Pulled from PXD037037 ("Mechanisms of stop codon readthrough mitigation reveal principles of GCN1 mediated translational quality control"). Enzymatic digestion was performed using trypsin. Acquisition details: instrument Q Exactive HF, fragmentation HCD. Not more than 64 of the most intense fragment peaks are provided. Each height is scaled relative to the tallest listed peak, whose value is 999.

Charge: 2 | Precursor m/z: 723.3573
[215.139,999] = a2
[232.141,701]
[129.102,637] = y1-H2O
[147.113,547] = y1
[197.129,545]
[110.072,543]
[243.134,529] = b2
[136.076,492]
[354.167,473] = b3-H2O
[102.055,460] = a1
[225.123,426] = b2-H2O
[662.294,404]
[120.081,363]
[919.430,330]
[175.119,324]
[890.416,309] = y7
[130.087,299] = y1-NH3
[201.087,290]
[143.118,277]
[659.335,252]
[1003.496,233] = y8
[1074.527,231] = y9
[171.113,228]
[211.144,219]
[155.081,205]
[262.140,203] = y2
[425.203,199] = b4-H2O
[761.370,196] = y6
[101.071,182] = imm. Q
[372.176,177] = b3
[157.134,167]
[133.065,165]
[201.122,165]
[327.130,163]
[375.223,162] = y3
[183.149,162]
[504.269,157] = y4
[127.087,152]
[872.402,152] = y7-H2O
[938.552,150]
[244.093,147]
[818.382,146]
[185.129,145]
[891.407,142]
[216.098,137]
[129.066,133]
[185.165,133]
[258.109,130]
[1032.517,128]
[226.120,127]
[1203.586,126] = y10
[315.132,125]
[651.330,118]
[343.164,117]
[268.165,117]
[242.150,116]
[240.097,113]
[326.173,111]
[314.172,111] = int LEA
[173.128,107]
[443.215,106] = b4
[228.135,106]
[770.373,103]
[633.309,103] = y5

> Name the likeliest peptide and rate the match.
ELEALEQEELDK - very high, 99%